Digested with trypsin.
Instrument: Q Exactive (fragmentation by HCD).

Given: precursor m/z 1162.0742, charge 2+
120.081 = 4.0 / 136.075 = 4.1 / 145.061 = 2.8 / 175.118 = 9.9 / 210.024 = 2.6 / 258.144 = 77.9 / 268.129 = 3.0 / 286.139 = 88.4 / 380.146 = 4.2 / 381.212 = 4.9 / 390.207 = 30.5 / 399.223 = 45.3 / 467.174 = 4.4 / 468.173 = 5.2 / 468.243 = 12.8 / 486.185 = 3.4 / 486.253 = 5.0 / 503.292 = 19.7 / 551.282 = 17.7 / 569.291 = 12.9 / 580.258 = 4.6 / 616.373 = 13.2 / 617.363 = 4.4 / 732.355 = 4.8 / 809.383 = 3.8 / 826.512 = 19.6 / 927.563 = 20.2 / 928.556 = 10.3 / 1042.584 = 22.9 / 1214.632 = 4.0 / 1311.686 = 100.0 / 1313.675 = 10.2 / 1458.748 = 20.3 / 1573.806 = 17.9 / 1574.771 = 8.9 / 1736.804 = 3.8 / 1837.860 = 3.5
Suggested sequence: [Carbamidomethyl]-DLLSTYDFPGDDTPIIIGSAR 70%
Annotated peaks: 120.081 (imm. F) | 136.075 (imm. Y) | 145.061 (a1) | 175.118 (y1) | 258.144 (a2) | 268.129 (b2-H2O) | 286.139 (b2) | 380.146 (internal TYD) | 381.212 (b3-H2O) | 390.207 (y4) | 399.223 (b3) | 467.174 (internal STYD) | 468.243 (b4-H2O) | 486.185 (internal PGDDT) | 486.253 (b4) | 503.292 (y5) | 569.291 (b5-H2O) | 616.373 (y6) | 732.355 (b6-H2O) | 826.512 (y8) | 927.563 (y9) | 1042.584 (y10) | 1214.632 (y12) | 1311.686 (y13) | 1458.748 (y14)